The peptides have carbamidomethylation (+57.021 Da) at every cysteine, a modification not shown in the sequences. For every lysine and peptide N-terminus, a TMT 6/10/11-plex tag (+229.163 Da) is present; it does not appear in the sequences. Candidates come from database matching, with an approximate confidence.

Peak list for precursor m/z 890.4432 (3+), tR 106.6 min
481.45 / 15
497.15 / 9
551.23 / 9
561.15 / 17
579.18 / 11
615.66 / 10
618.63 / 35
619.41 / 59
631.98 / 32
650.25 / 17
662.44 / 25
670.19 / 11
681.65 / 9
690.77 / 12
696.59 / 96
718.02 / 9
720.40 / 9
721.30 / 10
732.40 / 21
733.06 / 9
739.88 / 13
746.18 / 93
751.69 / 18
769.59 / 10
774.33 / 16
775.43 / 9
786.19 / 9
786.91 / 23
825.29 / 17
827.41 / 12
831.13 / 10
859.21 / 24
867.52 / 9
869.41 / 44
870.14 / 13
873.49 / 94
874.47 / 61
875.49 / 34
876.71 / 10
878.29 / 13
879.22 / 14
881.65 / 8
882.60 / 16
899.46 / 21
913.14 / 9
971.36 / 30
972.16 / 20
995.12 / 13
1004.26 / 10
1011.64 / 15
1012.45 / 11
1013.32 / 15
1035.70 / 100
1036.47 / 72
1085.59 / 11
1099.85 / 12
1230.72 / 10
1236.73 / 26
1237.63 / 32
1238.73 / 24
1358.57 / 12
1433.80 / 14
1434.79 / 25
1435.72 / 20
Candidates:
  TPAFQVPQMGM(ox)PQGEYGNDK [toss-up]
  TPAFQVPQM(ox)GMPQGEYGNDK [toss-up]
Positional isomers that this scan does not fully resolve.
Peak annotations for the first candidate: 873.49: b6+; 874.47: b6+ M+1; 1236.73: y9+; 662.44: y4+; 825.29: y5+; 774.33: b5+; 481.45: b3-H2O+; 1011.64: y7+; 1433.80: b11+; 721.30: y11++; 775.43: b5+ M+1

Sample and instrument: The sample derives from Paratrimastix pyriformis. Sample details: material: cells; tmt channels: differential centrifugation subcellular fractions (LOPIT). The protein sample was treated with trypsin for digestion. Recorded with CID fragmentation (instrument: Orbitrap Fusion). Fragments were measured at unit resolution, so match them within 0.5 m/z.